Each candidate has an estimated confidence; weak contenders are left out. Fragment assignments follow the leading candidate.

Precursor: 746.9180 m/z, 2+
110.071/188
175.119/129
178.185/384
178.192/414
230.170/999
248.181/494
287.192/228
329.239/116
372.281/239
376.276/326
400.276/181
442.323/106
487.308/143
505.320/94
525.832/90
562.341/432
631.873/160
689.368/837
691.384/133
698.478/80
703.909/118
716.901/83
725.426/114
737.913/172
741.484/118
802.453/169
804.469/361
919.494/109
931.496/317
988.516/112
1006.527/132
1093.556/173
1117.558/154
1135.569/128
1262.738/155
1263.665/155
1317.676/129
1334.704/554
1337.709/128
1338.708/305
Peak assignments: y1 (376.276), y2 (505.320), y3 (562.341), y4 (691.384), y5 (804.469), y6 (919.494), y7 (1006.527), y8 (1093.556), b1 (287.192), b2 (400.276), b3 (487.308), b5 (689.368), b6 (802.453), b7 (931.496), b8 (988.516), b9 (1117.558), a2 (372.281), parent-H2O^2 (737.913), cleaved tag (230.170)
Likeliest peptide: (tmt)-GLSSDLEGEK(tmt)
Reliability: 99%
Modified residues: a TMT 6/10/11-plex tag on the N-terminus and a TMT 6/10/11-plex tag on K10 | Calculated mass: 1491.8186 Da | Matched intensity: 56% | Backbone bonds with an ion: 9 of 9 | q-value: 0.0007 | Source protein: A-kinase anchor protein 12 (AKAP12, Q02952) | Residues: 1495-1504 | Taxon: Homo sapiens | Measured neutral mass: 1491.821 Da

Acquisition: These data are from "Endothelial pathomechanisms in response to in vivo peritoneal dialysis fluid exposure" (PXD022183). Taxon: Homo sapiens. Protein digestion was performed with trypsin. Instrument = Q Exactive; fragmentation = HCD.